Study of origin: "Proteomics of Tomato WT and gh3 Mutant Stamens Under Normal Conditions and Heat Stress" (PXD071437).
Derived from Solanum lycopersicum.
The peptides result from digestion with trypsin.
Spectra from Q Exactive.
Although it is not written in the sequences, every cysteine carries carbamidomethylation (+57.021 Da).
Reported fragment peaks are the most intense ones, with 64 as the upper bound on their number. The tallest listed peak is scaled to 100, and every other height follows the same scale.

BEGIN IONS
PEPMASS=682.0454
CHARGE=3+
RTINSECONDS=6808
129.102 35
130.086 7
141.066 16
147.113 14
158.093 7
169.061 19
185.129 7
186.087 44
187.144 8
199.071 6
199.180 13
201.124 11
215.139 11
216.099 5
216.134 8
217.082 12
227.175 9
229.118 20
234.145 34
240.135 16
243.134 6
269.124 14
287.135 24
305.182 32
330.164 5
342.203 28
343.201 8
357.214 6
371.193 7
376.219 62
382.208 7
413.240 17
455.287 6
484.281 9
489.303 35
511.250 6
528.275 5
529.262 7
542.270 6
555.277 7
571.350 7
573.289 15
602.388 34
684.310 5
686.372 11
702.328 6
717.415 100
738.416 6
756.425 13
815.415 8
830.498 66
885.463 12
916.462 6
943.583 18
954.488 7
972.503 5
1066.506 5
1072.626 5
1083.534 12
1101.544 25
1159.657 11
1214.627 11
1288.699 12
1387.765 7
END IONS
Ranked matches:
1) ANTLEKVESELLDLIAASK, probability 99%
PTMs: none | Molecular formula: C89H154N22O32 | Bond coverage: 16 of 18 | Protein: ATP synthase subunit O, mitochondrial (LOC101244808, A0A3Q7EIY6) | Position in protein: 75-93 | Order not fixed by the main ion series: A1-N2, L4-E5
Fragment annotation:
147.113,y1
234.145,y2
305.182,y3
376.219,y4
489.303,y5
602.388,y6
717.415,y7
830.498,y8
943.583,y9
1072.626,y10
1159.657,y11
1288.699,y12
1387.765,y13
186.087,b2
287.135,b3
529.262,b5
756.425,b7
885.463,b8
972.503,b9
1101.544,b10
1214.627,b11
129.102,y1-18
130.086,y1-17
216.134,y2-18
169.061,b2-17
269.124,b3-18
382.208,b4-18
511.250,b5-18
738.416,b7-18
954.488,b9-18
1083.534,b10-18
542.270,b10-18^2+
158.093,a2
185.129,int(IA)
187.144,int(TL-28)
199.071,int(ES-18)
199.180,int(LL-28)
201.124,int(VE-28)
215.139,int(TL)
216.099,int(NT)
217.082,int(ES)
227.175,int(LL)
229.118,int(VE)
243.134,int(LE)
330.164,int(SEL)
342.203,int(LLD)
357.214,int(EKV)
413.240,int(DLIA)
455.287,int(LLDL)